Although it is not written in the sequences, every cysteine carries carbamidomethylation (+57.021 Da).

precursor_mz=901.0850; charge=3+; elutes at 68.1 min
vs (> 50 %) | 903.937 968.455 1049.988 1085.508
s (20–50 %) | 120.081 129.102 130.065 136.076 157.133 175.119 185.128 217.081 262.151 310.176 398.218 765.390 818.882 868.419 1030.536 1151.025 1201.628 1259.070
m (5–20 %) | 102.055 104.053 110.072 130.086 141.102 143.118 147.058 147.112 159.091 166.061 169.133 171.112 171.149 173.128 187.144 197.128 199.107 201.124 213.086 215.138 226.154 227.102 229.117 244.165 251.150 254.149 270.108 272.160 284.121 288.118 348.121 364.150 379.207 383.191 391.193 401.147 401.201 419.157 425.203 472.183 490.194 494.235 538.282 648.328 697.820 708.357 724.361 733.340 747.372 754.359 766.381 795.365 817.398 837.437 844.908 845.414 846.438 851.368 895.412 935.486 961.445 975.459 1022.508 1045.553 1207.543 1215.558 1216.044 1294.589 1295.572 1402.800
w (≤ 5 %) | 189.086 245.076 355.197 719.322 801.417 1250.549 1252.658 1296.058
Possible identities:
1. IASEMAYEAVELTAAEMRGTGEESR [secure, 99%]
Calculated monoisotopic mass: 2700.2371 Da
Mass error: -1.5 ppm
Cleavages seen: 15 of 24
Source protein: A-kinase anchor protein 4 (AKAP4, Q5JQC9)
Organism: Homo sapiens
Explained peaks:
175.119 → y1
262.151 → y2
391.193 → y3
697.820 → y13++
754.359 → y14++
818.882 → y15++
868.419 → y16++
903.937 → y17++
968.455 → y18++
1049.988 → y19++
1085.508 → y20++
1151.025 → y21++
1215.558 → y22++
1259.070 → y23++
1294.589 → y24++
185.128 → b2
272.160 → b3
401.201 → b4
1250.549 → y23-NH3++
254.149 → b3-H2O
383.191 → b4-H2O
975.459 → b18-NH3++
157.133 → a2
244.165 → a3
895.412 → p-NH3+++
143.118 → AV-CO internal
171.112 → AV internal
187.144 → LT-CO internal
189.086 → SE-CO internal
197.128 → LT-H2O internal
201.124 → VE-CO internal
215.138 → LT internal
217.081 → SE internal
229.117 → VE internal
270.108 → ASE-H2O internal
288.118 → ASE internal
348.121 → SEM internal
364.150 → AYE internal
419.157 → ASEM internal
102.055 → imm(E)
104.053 → imm(M)
136.076 → imm(Y)

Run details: Sample organism: Homo sapiens. Experimental condition: material: ejaculated spermatozoa. Proteins were cut into peptides with trypsin. For these spectra the fragmentation method was HCD.